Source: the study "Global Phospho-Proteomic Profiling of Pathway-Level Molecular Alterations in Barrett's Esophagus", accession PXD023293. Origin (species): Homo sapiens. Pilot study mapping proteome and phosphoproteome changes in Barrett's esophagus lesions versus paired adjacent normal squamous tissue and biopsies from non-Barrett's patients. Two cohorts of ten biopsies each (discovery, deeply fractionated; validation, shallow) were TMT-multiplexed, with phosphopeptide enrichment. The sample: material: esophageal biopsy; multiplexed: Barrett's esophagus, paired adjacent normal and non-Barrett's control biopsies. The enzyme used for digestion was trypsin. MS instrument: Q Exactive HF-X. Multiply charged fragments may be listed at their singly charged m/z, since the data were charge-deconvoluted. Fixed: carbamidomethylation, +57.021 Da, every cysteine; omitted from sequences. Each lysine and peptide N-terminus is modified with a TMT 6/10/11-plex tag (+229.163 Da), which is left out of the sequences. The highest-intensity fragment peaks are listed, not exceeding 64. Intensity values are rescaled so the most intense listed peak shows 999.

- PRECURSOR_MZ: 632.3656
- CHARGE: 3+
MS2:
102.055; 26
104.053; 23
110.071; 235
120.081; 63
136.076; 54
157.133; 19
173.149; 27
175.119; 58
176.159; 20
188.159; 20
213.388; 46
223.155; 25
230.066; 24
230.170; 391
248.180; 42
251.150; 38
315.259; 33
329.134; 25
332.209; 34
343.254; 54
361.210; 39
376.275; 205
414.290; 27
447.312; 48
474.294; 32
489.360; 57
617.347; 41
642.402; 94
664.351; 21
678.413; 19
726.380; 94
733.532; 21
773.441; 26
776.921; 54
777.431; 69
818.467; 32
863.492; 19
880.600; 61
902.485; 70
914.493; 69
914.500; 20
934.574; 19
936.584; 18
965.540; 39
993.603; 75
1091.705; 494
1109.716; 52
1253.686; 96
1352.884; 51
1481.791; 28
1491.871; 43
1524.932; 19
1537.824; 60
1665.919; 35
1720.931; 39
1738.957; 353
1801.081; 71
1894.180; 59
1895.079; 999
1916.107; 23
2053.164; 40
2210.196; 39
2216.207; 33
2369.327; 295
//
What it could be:
#1 LALDMEINAYRK | 0.99
Calculated mass: 1894.0752 Da | Mass error: -0.1 ppm | Backbone bonds with an ion: 6 of 11 | Stretches of unproven order: L3-D4, I7-R11
Fragment assignments: y1 at 376.275 | y6 at 993.603 | y8 at 1253.686 | y10 at 1481.791 | y11^2 at 776.921 | b1 at 343.254 | b2 at 414.290 | b4 at 642.402 | b5 at 773.441 | b6 at 902.485 | y3-17 at 678.413 | y5-17 at 863.492 | a1 at 315.259 | parent at 1895.079 | imm(E) at 102.055 | imm(M) at 104.053 | imm(Y) at 136.076 | cleaved tag at 230.170